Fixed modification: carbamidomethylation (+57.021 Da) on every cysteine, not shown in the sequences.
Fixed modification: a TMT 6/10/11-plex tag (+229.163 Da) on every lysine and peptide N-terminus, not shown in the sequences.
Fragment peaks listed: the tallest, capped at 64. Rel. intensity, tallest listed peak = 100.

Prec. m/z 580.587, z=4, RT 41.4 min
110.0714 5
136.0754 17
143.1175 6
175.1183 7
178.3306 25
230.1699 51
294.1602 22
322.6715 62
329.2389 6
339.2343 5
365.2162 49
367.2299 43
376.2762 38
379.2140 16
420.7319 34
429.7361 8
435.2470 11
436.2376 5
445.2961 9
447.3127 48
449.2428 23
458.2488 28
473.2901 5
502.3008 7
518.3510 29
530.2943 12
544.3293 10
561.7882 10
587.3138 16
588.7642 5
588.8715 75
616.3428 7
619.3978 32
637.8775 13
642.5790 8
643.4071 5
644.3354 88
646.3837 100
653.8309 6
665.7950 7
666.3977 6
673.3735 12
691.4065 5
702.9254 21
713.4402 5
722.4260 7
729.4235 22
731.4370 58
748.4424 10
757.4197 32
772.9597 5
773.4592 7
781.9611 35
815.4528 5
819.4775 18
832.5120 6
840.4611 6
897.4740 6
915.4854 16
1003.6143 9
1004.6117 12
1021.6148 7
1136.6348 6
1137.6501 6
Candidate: HYGGLTGLN[+0.9840]KAETAAK
How sure: 99%
Formula: C95[13C]12H174N23[15N]3O30
Cleavages seen: 15 of 15
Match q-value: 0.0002
Order taken from the database: none
Fragment matches:
mz,ion
110.0714,immonium H
136.0754,immonium Y
230.1699,intact tag
294.1602,b3++
322.6715,b4++
339.2343,a1
367.2299,b1
376.2762,y1
379.2140,b5++
420.7319,b6-H2O++
429.7361,b6++
445.2961,int. N[+0.9840]K-CO
447.3127,y2
449.2428,b7-H2O++
458.2488,b7++
473.2901,int. N[+0.9840]K
502.3008,a2
518.3510,y3
530.2943,b2
544.3293,int. N[+0.9840]KA
587.3138,b3
588.8715,y7++
616.3428,a4
619.3978,y4
637.8775,y8-NH3++
644.3354,b4
646.3837,y8++
673.3735,int. N[+0.9840]KAE
702.9254,y9++
722.4260,y10-H2O++
729.4235,a5
731.4370,y10++
748.4424,y5
757.4197,b5
772.9597,y11-H2O++
773.4592,y11-H2O++ iso1
781.9611,y11++
819.4775,y6
840.4611,b6-H2O
897.4740,b7-H2O
915.4854,b7

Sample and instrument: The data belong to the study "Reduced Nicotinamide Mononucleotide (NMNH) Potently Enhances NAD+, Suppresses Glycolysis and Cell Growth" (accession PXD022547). The biological source of the sample is Homo sapiens. Sample details: material: cultured cells. The digestion used trypsin. Fragmentation: HCD; instrument: Orbitrap Fusion Lumos.